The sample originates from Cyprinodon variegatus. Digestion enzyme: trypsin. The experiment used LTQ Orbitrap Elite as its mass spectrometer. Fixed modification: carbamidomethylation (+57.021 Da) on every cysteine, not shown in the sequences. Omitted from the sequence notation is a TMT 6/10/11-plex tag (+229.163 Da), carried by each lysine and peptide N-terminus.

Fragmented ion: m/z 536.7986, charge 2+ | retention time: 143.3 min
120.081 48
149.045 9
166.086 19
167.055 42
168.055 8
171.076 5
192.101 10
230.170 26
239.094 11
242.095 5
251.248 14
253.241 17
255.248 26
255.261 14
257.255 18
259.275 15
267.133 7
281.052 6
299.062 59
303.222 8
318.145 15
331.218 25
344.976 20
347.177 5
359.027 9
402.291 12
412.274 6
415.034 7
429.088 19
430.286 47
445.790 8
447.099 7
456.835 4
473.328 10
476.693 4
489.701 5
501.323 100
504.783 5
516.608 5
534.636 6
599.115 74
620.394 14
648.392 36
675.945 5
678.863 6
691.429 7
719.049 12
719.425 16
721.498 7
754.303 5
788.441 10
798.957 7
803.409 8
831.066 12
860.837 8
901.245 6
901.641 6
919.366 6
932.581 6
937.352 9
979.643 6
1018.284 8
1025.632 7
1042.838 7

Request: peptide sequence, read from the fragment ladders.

The precursor, m/z 536.7986 with charge state 2+, has neutral mass 1071.583 Da.

b ions in order from the N-terminus, measured from a proton (1.007):
b1 331.218: +330.211 = T with the terminal +229.16
b2 430.286: +99.068 = V
b3 501.323: +71.037 = A
b4 648.392: +147.069 = F
b5 719.425: +71.033 = A
Last b ion to MH+ minus water: 335.15 = an unread stretch

Putting the steps together: TVAFA(335.15 Da). This is not a full sequence.

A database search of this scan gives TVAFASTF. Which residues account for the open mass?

335.15: STF, 335.148 by calculation
The whole peptide comes to 1071.580 Da, against 1071.583 measured.

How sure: 0.99
Marked peaks:
501.323  b3
120.081  immonium F
430.286  b2
648.392  b4
230.170  tag ion
331.218  b1
166.086  y1
719.425  b5
620.394  a4
402.291  a2
473.328  a3
303.222  a1
267.133  y2
691.429  a5
412.274  b2-H2O